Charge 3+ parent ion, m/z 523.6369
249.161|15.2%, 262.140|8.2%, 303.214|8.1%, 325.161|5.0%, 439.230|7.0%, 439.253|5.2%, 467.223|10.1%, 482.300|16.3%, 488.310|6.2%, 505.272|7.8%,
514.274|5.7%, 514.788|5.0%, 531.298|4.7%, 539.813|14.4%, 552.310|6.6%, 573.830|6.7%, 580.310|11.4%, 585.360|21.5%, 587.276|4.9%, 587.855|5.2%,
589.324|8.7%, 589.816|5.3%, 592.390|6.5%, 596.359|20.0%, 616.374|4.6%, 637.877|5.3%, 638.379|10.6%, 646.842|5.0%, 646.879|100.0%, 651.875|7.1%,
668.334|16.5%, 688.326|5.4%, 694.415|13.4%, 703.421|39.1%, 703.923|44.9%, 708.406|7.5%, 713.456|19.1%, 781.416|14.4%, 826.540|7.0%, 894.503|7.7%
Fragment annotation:
262.140 y2
488.310 y4
585.360 y5
713.456 y6
826.540 y7
482.300 y8^2
539.813 y9^2
596.359 y10^2
646.879 y11^2
703.421 y12^2
531.298 y9-NH3^2
587.855 y10-NH3^2
637.877 y11-H2O^2
638.379 y11-NH3^2
694.415 y12-H2O^2
589.324 b10-NH3^2
249.161 a2
439.253 int. PLLD
467.223 int. TLDH
703.923 y12^2 M+1
Peptide candidates:
* YLTLDHIKPLLDK, 99%
Mods: none; Chemical formula: C74H121N17O20; Precursor error: -5.4 ppm; Explained intensity: 72%; Bonds covered: 10 of 12; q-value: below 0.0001; Measured neutral mass: 1567.889 Da

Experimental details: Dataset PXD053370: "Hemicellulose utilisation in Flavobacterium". Sample from Flavobacterium sp. F52. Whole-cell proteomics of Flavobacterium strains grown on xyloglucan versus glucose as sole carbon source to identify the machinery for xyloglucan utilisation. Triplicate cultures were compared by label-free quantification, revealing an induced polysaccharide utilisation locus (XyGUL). Sample conditions: strain: DSM2064 (UW101); material: whole cells; medium: minimal A medium with xyloglucan. The peptides come from proteins digested with trypsin. The measurements were made on Orbitrap Fusion.